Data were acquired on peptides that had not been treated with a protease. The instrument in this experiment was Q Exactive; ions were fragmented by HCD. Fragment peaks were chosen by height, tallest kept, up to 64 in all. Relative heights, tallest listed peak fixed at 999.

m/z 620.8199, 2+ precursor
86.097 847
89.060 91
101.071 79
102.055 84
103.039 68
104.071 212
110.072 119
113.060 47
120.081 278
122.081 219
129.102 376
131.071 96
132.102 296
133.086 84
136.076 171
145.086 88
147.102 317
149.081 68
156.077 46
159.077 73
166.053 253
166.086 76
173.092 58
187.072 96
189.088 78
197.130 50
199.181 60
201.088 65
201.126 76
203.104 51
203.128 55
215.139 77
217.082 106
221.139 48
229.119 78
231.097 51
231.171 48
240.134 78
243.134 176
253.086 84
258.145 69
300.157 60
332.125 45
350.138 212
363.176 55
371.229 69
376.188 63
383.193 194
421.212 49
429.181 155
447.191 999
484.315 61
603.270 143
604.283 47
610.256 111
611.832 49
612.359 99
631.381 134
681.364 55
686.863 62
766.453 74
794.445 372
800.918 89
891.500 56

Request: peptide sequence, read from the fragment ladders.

The precursor at m/z 620.8199 with charge 2+ has a neutral mass of 1239.625 Da.

y series, read from the C-terminus, beginning at water plus a proton (19.018):
y1 166.053: +147.035 = M(+15.99)
y2 253.086: +87.033 = S
y3 350.138: +97.052 = P
y4 447.191: +97.053 = P
y5 610.256: +163.065 = Y
The gap from the last y ion to the whole peptide (MH+) is 630.38, which corresponds to residues left unassigned

b ions: N-terminus first, starting mass one proton (1.007):
b2 258.145: +257.138 = a gap, perhaps E + K, or R + T
b3 371.229: +113.084 = L/I
b4 484.315: +113.086 = L/I
b5 631.381: +147.066 = F
b6 794.445: +163.064 = Y
b7 891.500: +97.055 = P
The whole peptide (MH+ - H2O) lies 331.12 above the last b ion, matching residues left unassigned

So far the sequence reads [257.138]LLFYPPSM[+15.9949], with masses in place of the unread parts. L = Leu or Ile.

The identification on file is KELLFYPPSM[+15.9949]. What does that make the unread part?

257.138 Da is KE, whose residues add up to 257.138.
Its calculated mass is 1239.621 Da, and the precursor gives 1239.625.

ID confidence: 0.99
Fragment assignments: immonium L/I = 86.097, immonium E = 102.055, immonium F = 120.081, immonium Y = 136.076, y1 = 166.053, y2-CH4SO = 189.088, int(EL-CO) = 215.139, b2-H2O = 240.134, int(EL) = 243.134, y2 = 253.086, b2 = 258.145, y3-H2O = 332.125, y3 = 350.138, b3 = 371.229, y4-CH4SO = 383.193, y4-H2O = 429.181, y4 = 447.191, b4 = 484.315, y5 = 610.256, b5 = 631.381, a6 = 766.453, b6 = 794.445, b7 = 891.500